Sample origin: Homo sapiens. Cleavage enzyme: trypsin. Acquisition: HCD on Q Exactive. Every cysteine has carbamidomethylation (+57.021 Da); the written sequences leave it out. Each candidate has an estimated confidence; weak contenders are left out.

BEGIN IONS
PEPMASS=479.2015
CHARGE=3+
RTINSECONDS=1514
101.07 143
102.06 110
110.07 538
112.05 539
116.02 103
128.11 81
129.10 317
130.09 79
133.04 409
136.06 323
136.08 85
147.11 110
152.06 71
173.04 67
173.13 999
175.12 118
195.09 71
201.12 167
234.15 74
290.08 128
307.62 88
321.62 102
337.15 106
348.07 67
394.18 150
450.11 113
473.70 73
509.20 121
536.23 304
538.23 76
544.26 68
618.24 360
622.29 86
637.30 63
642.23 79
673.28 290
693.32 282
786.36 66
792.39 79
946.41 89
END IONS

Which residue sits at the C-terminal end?
Arginine [R].

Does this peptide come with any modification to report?
Nope.

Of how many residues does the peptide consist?
A total of 12 residues.

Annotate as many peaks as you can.
175.12 y1; 536.23 y5; 673.28 y6; 337.15 y6 2+; 786.36 y7; 946.41 y8; 473.70 y8 2+; 538.23 y9 2+; 618.24 y10 2+; 201.12 b2; 173.13 a2; 195.09 HG internal; 290.08 CE internal; 450.11 CEC internal; 102.06 E immonium; 110.07 H immonium; 133.04 C(cam) immonium

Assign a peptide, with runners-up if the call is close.
- TVCECLHGSGCR (0.99)

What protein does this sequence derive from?
Desmoglein-2 (DSG2, Q14126), residues 589 to 600.

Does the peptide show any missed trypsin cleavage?
There are none.

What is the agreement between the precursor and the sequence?
Theory gives m/z 479.2007; the error is then +1.7 ppm.